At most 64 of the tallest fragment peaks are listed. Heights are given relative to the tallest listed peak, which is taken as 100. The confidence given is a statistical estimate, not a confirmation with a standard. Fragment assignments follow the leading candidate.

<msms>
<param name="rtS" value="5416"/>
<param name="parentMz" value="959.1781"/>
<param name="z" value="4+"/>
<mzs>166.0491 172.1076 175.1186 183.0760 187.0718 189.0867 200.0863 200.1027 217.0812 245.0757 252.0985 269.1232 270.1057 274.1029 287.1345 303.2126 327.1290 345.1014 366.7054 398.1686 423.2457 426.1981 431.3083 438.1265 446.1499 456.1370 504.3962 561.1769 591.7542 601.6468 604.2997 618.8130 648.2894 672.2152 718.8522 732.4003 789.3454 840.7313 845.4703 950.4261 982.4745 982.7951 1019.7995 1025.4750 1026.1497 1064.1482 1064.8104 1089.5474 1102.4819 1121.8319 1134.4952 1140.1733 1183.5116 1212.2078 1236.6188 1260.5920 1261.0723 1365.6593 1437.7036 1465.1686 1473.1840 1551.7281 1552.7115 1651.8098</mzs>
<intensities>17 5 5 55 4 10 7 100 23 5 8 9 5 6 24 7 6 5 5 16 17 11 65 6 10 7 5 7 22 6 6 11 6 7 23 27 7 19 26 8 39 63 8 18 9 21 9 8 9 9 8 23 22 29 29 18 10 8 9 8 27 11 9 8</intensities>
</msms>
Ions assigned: 200.1027 is b2; 431.3083 is y3; 183.0760 is b2-NH3; 1212.2078 is y34 3+; 1236.6188 is y10; 1473.1840 is y27 2+; 732.4003 is y6; 287.1345 is b3; 217.0812 is internal SE; 1140.1733 is y32 3+; 718.8522 is y12 2+; 840.7313 is y22 3+; 1025.4750 is y28 3+; 1260.5920 is y22 2+; 423.2457 is y7 2+; 398.1686 is b4-H2O; 1551.7281 is y13; 426.1981 is internal PAAAD; 618.8130 is y10 2+; 189.0867 is internal SE-CO; 269.1232 is b3-H2O; 1365.6593 is y11; 1089.5474 is y9; 303.2126 is y2; 274.1029 is internal SEG; 345.1014 is internal GGDD; 366.7054 is y6 2+; 270.1057 is b3-NH3; 245.0757 is internal DE; 172.1076 is a2; 187.0718 is internal EG
Candidates, best first:
1. AQSEGGDDEPAAADARPSDDDIVDAEFEDLGEDKRK 0.90
Formula: C156H241N45O68 | Monoisotopic mass: 3832.6784 Da | Intensity explained: 60% | Cleavages seen: 15 of 35 | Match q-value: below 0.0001 | Organism: Ruegeria pomeroyi | Observed mass: 3832.683 Da

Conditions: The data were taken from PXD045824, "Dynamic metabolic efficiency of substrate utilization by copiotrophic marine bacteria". The study's record names Alteromonas macleodii and Ruegeria pomeroyi DSS-3. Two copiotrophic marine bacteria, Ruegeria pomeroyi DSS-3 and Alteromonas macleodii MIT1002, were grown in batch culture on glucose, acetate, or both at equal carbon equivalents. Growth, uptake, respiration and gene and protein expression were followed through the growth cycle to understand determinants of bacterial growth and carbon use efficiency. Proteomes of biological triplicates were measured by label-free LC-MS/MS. Sample details: strain: DSS-3; material: cells; medium: acetate. The peptides come from proteins digested with trypsin. Acquired on Orbitrap Fusion.